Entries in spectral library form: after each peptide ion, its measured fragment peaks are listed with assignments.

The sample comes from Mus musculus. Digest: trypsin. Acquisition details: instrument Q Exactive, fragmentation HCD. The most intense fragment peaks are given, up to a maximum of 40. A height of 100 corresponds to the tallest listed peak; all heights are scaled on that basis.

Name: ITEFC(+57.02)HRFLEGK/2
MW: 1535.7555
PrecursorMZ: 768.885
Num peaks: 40
129.103 26 y1-H2O
142.123 10
147.113 14 y1
186.124 11 y2-H2O
187.144 30 a2
197.129 33 b2-H2O
204.135 66 y2
215.139 24 b2
315.167 29 y3-H2O
326.172 36 b3-H2O
333.178 31 y3
344.182 14 b3
446.264 10 y4
523.763 11 y8^2
546.256 17 b8^2
588.796 14
593.332 18 y5
597.299 60 y9^2
602.800 21 b9^2
610.780 10
648.294 11
652.814 22 y10-H2O^2
661.820 60 y10^2
667.323 75 b10^2
695.833 25 b11^2
703.343 21 y11-H2O^2
704.840 52
712.344 100 y11^2
723.379 11
749.433 29 y6
759.881 89 p-H2O^2
886.490 43 y7
944.441 15 b7
1046.521 47 y8
1091.515 14 b8
1176.587 14
1193.594 30 y9
1204.595 25 b9
1322.633 32 y10
1333.641 39 b10
Conf.: almost certain, 99%

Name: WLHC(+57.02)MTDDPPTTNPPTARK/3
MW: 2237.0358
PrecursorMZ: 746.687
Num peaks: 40
187.144 35
210.026 10
215.140 16
234.146 11
335.205 26 y6^2
437.232 17 b3
515.798 10
568.284 35
572.351 16 y5
572.811 5
581.326 5 y11-H2O^2
581.821 17 y11-NH3^2
590.330 100 y11^2
617.819 6
667.352 12
669.406 59 y6
728.299 5 b5
737.378 12
737.875 14
760.240 24
761.397 10
783.449 22 y7
879.454 13
884.499 6 y8
910.942 11
911.445 30
960.991 5
961.509 16
979.503 22
985.545 6 y9
1011.508 38
1042.385 5
1059.407 46 b8
1064.485 5
1082.600 12 y10
1119.581 5
1120.578 12
1179.652 6 y11
1233.625 5
1234.641 12
Conf.: almost certain, 99%